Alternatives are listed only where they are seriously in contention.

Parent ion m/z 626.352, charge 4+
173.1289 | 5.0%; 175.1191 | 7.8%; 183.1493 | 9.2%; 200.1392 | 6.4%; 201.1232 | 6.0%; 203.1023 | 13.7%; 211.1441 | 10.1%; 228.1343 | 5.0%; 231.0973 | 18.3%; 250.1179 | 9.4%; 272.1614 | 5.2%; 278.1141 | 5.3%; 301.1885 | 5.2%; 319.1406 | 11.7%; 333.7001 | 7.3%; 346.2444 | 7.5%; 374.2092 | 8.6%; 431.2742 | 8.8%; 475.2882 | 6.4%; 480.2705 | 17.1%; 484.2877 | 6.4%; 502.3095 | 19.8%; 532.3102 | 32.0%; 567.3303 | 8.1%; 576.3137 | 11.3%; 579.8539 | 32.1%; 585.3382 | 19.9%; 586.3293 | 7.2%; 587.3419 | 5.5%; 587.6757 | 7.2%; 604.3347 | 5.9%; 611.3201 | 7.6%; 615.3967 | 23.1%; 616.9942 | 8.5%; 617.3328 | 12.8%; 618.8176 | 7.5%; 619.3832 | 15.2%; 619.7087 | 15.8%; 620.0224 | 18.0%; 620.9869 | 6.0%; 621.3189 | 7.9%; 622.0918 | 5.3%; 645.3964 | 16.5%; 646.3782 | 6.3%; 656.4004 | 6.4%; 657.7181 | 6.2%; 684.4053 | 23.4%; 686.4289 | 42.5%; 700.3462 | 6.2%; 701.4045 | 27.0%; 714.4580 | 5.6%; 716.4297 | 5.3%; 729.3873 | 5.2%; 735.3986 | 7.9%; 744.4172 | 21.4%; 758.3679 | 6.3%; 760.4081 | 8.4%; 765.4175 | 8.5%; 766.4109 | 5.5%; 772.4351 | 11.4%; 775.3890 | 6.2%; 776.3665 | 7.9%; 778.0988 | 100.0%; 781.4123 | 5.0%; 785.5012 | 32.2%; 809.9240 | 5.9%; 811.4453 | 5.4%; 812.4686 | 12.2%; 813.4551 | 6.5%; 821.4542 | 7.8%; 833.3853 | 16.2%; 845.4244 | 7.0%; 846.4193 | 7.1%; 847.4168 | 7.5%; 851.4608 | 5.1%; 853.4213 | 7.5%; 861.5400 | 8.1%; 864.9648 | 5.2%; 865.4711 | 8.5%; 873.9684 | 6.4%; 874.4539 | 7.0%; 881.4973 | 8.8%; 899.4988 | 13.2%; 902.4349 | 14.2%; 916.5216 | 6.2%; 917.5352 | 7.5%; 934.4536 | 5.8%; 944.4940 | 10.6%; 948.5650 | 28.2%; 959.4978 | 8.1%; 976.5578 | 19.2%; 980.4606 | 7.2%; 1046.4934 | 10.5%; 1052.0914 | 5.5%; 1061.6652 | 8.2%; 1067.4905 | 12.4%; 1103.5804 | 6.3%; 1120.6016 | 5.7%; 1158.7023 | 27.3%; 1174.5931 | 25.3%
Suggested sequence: AVTEMN[Deamidated]GRIVGSKPLYVALAQRK (fair, 65%)
Observed mass: 2501.379 Da
Assigned peaks:
  778.0988 y21³⁺
  686.4289 y6
  785.5012 y7
  579.8539 y10²⁺
  948.5650 y8
  1158.7023 y10
  701.4045 y19³⁺
  615.3967 y5
  744.4172 y20³⁺
  502.3095 y4
  619.3832 y17³⁺
  944.4940 b18²⁺
  431.2742 y3
  374.2092 internal-PLY
  657.7181 y18³⁺
  622.0918 parent-NH3⁴⁺
  272.1614 b3

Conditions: Species: Mus musculus. Recorded for this sample: strain: NRAS-mutated mouse melanoma cells; material: cultured melanoma cells; medium: HAM F-12 with 10% fetal bovine serum; extract: anti-ARAF immunoprecipitation, on-bead tryptic digest. Protease: trypsin. Measured on Q Exactive HF-X (HCD).